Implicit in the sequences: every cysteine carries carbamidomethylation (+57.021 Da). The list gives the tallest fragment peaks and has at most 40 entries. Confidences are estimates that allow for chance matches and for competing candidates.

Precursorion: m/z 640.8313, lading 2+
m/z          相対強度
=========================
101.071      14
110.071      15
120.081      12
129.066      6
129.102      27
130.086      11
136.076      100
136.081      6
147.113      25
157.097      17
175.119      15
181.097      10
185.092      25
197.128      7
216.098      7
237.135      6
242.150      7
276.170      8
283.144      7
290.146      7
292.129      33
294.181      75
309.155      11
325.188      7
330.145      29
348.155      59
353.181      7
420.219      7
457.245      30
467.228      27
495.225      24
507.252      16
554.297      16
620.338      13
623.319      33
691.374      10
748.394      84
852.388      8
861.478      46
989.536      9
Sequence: GAYQLGALSSSAR 0.99
PTMs: none | Theoretical neutral mass: 1279.6521 Da | Error: -3.1 ppm | Explained intensity: 41% | Observed mass: 1279.648 Da | Residues the ladder does not order: G1-A2, S10-A12
Peaks accounted for:
| m/z | ion |
|---|---|
| 101.071 | a2 |
| 129.066 | b2 |
| 136.076 | imm Y |
| 175.119 | y1 |
| 242.150 | int. QL |
| 292.129 | b3 |
| 420.219 | y4 |
| 507.252 | y5 |
| 620.338 | y6 |
| 691.374 | y7 |
| 748.394 | y8 |
| 861.478 | y9 |
| 989.536 | y10 |

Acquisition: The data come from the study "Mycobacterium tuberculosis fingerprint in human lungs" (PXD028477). The study covers Homo sapiens and Mycobacterium tuberculosis H37Rv. Conditions of this sample: material: exhaled breath condensate; extract: total protein, trypsin digest. The protein sample was treated with trypsin for digestion. What were the spectra measured on? Q Exactive HF-X.